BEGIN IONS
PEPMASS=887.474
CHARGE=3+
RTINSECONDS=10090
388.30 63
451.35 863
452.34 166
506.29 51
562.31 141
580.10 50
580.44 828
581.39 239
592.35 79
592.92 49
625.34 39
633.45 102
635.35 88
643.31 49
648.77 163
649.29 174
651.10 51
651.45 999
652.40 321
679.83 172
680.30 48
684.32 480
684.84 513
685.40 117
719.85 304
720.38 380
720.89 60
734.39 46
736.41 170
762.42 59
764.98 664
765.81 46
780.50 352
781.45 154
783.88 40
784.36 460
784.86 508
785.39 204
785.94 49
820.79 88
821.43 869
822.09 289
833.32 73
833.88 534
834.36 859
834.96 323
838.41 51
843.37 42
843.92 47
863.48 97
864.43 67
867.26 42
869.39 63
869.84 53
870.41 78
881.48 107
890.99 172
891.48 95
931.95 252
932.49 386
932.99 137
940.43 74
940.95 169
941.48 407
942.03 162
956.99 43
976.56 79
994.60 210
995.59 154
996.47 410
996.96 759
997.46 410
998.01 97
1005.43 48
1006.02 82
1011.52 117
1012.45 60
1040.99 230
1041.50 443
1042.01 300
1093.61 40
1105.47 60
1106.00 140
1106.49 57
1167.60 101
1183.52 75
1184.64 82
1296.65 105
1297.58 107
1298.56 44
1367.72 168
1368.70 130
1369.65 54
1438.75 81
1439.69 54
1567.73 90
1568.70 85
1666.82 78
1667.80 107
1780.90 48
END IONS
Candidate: (tmtpro)-TLC(cam)NFAGDLAAEVITEAEK(tmtpro) (0.99)
Chemical formula: C104[13C]14H192N24[15N]4O38S; Bond coverage: 13 of 18; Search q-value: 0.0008; Measured neutral mass: 2659.400 Da; Stretches of unproven order: T1-F5, G7-D8
Annotated peaks: 451.35 = y1, 580.44 = y2, 651.45 = y3, 780.50 = y4, 881.48 = y5, 994.60 = y6, 1093.61 = y7, 940.43 = b5, 1011.52 = b6, 1183.52 = b8, 1296.65 = b9, 649.29 = b9++, 1367.72 = b10, 684.84 = b10++, 1438.75 = b11, 719.85 = b11++, 1567.73 = b12, 784.86 = b12++, 1666.82 = b13, 834.36 = b13++, 941.48 = b15++, 1041.50 = b17++, 1106.00 = b18++, 562.31 = y2-H2O, 633.45 = y3-H2O, 762.42 = y4-H2O, 863.48 = y5-H2O, 976.56 = y6-H2O, 931.95 = b15-H2O++, 996.47 = b16-H2O++, 452.34 = y1 isotope, 581.39 = y2 isotope, 652.40 = y3 isotope, 781.45 = y4 isotope, 995.59 = y6 isotope, 1012.45 = b6 isotope, 1297.58 = b9 isotope, 1368.70 = b10 isotope, 1439.69 = b11 isotope, 1568.70 = b12 isotope

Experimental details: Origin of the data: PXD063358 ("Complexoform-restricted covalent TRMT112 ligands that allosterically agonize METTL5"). organism=Homo sapiens. The protein sample was treated with trypsin for digestion. Fragmented by CID. The fragment scans are low resolution (about ±0.5 m/z).